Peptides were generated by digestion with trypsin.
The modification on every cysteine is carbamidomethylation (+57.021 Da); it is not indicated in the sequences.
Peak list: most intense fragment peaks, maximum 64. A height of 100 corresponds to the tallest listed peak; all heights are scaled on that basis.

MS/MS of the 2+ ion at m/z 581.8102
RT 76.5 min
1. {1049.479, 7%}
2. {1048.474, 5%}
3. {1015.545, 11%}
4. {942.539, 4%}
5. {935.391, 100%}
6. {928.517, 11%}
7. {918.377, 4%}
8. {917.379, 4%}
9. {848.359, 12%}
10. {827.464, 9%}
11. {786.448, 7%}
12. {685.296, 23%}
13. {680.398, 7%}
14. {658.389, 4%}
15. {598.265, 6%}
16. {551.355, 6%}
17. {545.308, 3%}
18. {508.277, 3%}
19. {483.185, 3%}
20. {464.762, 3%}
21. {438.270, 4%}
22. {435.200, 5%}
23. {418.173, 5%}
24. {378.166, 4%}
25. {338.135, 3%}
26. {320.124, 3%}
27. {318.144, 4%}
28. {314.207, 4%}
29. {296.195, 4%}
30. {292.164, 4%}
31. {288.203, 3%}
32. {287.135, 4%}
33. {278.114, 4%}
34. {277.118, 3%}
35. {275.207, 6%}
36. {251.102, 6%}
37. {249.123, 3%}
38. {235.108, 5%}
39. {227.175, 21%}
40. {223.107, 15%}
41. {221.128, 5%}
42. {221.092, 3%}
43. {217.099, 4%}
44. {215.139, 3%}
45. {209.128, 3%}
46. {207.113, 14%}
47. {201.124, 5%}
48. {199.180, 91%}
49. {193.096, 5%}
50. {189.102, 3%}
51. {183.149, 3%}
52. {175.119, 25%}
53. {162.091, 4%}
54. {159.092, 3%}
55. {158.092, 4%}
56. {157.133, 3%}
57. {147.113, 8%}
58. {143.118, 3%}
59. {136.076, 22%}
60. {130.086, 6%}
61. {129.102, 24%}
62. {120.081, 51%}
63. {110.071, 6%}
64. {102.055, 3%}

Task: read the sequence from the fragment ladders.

Neutral precursor mass: 1161.606 Da, from m/z 581.8102 at charge 2+.

y series, read from the C-terminus, beginning at water plus a proton (19.018):
y1 147.113: +128.095 = K
y2 275.207: +128.094 = K
y3 438.270: +163.063 = Y
y4 551.355: +113.085 = L/I
y5 680.398: +129.043 = E
y6 827.464: +147.066 = F
y7 928.517: +101.053 = T
y8 1015.545: +87.028 = S
The whole peptide (MH+) lies 147.07 above the last y ion, matching F

FSTFELYKK is the matched peptide, and its calculated mass is 1161.607 Da. These steps cannot tell L from I.

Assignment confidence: almost certain, 99%
Assigned peaks:
- 120.081: immonium F
- 129.102: y1-H2O+
- 136.076: immonium Y
- 207.113: a2+
- 928.517: y7+
- 1015.545: y8+
- 827.464: y6+
- 147.113: y1+
- 680.398: y5+
- 275.207: y2+
- 130.086: y1-NH3+
- 551.355: y4+
- 235.108: b2+
- 318.144: b3-H2O+
- 438.270: y3+
- 217.099: b2-H2O+
- 378.166: internal TFE
- 464.762: y7++
- 508.277: y8++
- 102.055: immonium E
Probable co-eluting peptide: LISYSYMER, charge 2, m/z 581.28; its peaks: y1+ 175.119, b2+ 227.175, b3+ 314.207, y3+ 435.200, y4+ 598.265, y5+ 685.296, y6+ 848.359, y7+ 935.391, y8+ 1048.474